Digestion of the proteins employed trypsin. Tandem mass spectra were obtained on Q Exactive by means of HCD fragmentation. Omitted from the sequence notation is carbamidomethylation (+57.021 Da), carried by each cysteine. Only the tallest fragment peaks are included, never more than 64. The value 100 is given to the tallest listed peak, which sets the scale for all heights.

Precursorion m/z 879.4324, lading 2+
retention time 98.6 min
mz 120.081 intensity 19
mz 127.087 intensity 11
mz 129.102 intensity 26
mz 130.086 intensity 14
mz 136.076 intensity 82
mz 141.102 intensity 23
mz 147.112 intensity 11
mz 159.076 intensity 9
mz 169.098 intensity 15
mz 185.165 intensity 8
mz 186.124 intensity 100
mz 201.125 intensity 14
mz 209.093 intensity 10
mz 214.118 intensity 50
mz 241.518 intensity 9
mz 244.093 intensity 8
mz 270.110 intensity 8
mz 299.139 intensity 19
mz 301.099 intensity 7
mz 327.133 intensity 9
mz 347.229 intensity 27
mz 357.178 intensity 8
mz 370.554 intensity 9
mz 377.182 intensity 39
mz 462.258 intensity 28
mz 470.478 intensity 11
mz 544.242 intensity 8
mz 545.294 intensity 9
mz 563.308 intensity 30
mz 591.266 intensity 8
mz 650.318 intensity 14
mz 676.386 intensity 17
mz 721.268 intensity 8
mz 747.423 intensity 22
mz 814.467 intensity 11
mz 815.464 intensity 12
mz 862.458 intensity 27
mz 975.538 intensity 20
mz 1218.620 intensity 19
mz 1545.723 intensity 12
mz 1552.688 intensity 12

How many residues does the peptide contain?
It contains 15 residues.

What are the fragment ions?
y1-H2O 129.102
y1-NH3 130.086
imm(Y) 136.076
y1 147.112
a2 186.124
SI internal 201.125
b2 214.118
NE internal 244.093
YY-CO internal 299.139
YY internal 327.133
y3 347.229
NEI internal 357.178
b3 377.182
y4 462.258
y5-H2O 545.294
y5 563.308
y6 676.386
y7 747.423
y8 862.458
y9 975.538
y11 1218.620

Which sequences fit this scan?
NVYYNEIDALTN[Deamidated]SIK (99%)

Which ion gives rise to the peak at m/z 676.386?
That peak, m/z 676.386, is y6: the last 6 residues (LTNSIK), charge 1+.